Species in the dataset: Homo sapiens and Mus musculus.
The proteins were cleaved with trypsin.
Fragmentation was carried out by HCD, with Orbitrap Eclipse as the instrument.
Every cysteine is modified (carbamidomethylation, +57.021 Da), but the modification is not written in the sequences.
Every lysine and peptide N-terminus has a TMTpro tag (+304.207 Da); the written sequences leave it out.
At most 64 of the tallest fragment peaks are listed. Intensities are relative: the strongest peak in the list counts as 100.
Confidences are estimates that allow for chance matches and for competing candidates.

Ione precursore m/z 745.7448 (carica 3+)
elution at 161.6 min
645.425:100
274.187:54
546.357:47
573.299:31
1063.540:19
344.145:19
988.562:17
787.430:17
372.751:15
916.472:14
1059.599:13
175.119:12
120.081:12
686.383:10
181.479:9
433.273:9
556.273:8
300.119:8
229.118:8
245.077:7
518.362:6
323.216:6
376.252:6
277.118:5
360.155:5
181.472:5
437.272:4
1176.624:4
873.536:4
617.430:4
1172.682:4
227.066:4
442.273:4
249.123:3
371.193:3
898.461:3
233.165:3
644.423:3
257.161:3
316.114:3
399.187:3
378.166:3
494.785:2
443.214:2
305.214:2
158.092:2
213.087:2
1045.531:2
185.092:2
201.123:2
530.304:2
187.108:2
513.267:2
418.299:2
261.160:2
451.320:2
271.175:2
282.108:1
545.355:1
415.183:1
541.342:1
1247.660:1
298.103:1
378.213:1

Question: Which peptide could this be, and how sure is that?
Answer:
1. AGLVVEDALFETLPSDVR (99%)

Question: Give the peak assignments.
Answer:
645.425 b4
274.187 y2
546.357 b3
573.299 y5
1063.540 y9
344.145 int VED
988.562 b7
787.430 y7
916.472 y8
1059.599 b8
175.119 y1
120.081 imm F
686.383 y6
433.273 b2
556.273 y5-NH3
300.119 int PSD
229.118 int VE
245.077 int ED
518.362 a3
376.252 b1
277.118 int FE
360.155 int FET-H2O
1176.624 y10
873.536 b6
617.430 a4
1172.682 b9
227.066 int ED-H2O
249.123 int FE-CO
898.461 y8-H2O
233.165 int LF-CO
257.161 y2-NH3
316.114 int EDA
399.187 int PSDV
378.166 int FET
443.214 int VVED
305.214 cleaved tag
158.092 y1-NH3
1045.531 y9-H2O
185.092 int PS
201.123 int VE-CO
261.160 int LF
282.108 int PSD-H2O
415.183 int VEDA
1247.660 y11
298.103 int EDA-H2O

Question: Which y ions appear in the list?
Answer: y1, y2, y5, y6, y7, y8, y9, y10 and y11.

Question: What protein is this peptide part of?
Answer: Volume-regulated anion channel subunit LRRC8C (LRRC8C, Q8TDW0, Homo sapiens), residues 780 to 797; the same sequence is also encoded elsewhere (other genes: 1).